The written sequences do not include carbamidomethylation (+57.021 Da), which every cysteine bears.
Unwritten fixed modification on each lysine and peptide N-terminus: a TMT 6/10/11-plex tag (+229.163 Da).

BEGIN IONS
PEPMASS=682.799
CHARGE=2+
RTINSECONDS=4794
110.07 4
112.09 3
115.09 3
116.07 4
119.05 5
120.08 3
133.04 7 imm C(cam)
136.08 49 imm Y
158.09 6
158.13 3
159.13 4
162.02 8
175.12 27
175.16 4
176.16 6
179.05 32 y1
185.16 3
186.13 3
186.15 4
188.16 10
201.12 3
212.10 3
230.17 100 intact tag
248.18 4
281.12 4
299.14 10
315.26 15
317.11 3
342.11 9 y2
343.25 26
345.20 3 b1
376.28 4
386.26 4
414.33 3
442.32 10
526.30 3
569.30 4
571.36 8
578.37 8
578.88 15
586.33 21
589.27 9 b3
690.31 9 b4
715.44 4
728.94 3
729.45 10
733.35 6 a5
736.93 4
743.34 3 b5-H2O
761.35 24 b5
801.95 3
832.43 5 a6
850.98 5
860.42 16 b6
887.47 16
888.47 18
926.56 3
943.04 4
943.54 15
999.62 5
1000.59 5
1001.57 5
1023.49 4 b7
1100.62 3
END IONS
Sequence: DEDTAVYYC 0.99
Modifications: only the fixed ones | Chemical formula: C56[13C]4H86N11[15N]O22S | Monoisotopic mass: 1363.5805 Da | Intensity explained: 44% | Backbone bonds with an ion: 7 of 8 | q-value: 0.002 | Neutral mass: 1363.583 Da | Order not fixed by the main ion series: E2-D3

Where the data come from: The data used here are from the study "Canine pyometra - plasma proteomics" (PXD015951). organism=Canis lupus familiaris. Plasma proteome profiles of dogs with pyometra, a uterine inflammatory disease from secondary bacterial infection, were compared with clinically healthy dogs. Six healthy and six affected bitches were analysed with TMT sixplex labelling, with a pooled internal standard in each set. Sample conditions: material: blood plasma. The proteins had been digested by trypsin. Recorded on Q Exactive Plus.